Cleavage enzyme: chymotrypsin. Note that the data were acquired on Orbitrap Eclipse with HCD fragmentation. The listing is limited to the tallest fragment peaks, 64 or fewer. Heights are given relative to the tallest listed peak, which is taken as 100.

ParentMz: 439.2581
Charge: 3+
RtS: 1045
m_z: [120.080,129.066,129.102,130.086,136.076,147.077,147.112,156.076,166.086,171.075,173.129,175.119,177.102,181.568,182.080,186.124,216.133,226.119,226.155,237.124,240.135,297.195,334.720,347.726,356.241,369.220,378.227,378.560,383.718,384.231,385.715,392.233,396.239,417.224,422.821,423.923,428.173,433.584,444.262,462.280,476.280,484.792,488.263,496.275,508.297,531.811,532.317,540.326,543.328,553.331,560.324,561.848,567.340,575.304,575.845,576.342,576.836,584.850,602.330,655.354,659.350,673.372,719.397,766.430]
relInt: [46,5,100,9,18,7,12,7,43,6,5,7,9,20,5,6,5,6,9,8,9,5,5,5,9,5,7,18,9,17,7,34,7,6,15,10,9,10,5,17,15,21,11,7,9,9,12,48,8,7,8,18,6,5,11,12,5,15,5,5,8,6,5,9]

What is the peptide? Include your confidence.
NRIKRDPAKAF
Certainty: 99%

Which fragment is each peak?
- y1, 166.09
- y2, 237.12
- b5 2+, 334.72
- b6 2+, 392.23
- b8 2+, 476.28
- b9 2+, 540.33
- b10 2+, 575.85
- b6-NH3, 766.43
- b6-NH3 2+, 383.72
- b9-NH3 2+, 531.81
- a3, 356.24
- p-NH3 3+, 433.58
- internal-PAK, 297.20
- F immonium, 120.08
- b10 2+ isotope, 576.34